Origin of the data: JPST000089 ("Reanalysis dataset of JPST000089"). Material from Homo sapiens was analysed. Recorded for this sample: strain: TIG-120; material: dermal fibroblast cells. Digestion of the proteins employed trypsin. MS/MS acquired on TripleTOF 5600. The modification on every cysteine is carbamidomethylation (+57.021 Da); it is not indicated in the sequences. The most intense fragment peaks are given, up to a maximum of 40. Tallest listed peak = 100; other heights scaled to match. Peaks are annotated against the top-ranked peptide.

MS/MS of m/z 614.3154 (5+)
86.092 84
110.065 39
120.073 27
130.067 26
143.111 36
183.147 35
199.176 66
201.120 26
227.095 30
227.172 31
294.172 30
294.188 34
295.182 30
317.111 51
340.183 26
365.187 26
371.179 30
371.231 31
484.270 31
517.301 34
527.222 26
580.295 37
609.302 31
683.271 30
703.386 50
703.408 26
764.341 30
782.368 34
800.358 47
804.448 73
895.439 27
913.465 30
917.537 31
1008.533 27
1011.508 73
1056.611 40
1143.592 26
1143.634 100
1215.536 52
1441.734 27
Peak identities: y4 517.30, y5 +W 703.39, y9 1143.59, b2 +LL 227.17, b19++ 1011.51, y3-NH3 371.23, b9-H2O 1008.53
Hits:
#1 LLPDHTYSVVSGGDPLCIPELTWEQLK [60%]
Measured neutral mass: 3066.541 Da